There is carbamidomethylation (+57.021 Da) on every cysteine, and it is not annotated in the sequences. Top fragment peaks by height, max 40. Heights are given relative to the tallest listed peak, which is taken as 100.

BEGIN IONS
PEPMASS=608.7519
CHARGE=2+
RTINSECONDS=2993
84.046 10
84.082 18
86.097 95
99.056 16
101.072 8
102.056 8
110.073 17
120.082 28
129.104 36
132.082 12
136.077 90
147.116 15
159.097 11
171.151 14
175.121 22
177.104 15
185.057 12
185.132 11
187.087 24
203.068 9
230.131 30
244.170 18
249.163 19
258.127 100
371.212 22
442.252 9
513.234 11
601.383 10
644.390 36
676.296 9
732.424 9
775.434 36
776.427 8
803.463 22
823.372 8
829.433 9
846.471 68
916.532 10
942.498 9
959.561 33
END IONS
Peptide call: DDYFYHDEL (prob. 0.65)
Assignments: E-18 immonium at 84.046, L/I immonium at 86.097, E immonium at 102.056, H immonium at 110.073, F immonium at 120.082, Y immonium at 136.077, a2 at 203.068, y4 at 513.234, y5 at 676.296, y6 at 823.372

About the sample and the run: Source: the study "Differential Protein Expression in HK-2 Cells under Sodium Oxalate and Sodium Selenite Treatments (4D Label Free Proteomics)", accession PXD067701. The sample was sourced from Homo sapiens. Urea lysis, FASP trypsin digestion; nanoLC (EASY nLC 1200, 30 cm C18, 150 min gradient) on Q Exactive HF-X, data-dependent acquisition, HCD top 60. Recorded for this sample: strain: HK-2; material: cells. The digest was prepared with trypsin. MS2 fragmentation method: HCD.